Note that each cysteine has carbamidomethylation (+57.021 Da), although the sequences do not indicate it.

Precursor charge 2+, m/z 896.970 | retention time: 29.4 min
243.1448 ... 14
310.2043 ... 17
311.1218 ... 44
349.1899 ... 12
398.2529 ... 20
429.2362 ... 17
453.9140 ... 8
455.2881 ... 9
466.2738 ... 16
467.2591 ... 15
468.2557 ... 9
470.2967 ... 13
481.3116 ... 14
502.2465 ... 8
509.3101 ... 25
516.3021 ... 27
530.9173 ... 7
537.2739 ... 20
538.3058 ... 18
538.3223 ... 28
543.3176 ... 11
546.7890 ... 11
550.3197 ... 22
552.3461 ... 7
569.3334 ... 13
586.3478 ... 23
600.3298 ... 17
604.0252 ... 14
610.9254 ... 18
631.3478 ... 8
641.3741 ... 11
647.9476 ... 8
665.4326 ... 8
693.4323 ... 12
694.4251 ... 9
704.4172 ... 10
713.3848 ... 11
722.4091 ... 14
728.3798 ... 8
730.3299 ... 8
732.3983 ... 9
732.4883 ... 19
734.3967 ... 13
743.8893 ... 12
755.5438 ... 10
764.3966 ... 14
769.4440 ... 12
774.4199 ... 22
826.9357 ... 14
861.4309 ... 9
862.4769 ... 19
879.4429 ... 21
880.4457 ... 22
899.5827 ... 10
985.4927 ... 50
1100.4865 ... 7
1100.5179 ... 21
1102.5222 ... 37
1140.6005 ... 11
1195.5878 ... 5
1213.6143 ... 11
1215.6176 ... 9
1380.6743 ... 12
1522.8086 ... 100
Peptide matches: {"AAGAPVLLDGCQGVVHTK": 0.90}
Theoretical neutral mass: 1791.9302 Da
Intensity explained: 28%
Bond coverage: 6 of 17
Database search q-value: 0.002
Protein's organism: Caulobacter vibrioides
Precursor neutral mass: 1791.925 Da
Order not fixed by the main ion series: A1-A4, G10-K18
Ions assigned:
ion	m/z
y14+	1522.8086
y9+	985.4927
PVLLD internal	538.3223
y10+	1100.5179
y4-H2O+	466.2738
b6+	467.2591
b16-H2O++	764.3966
b8+	693.4323
y13++	713.3848
y11+	1213.6143
a8+	665.4326
y11-H2O+	1195.5878

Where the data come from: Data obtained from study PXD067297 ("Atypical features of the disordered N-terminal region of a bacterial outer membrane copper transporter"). The sample was obtained from Caulobacter vibrioides NA1000. Conditions of this sample: strain: NA1000; medium: PYE. The digestion used trypsin. Run on timsTOF Pro.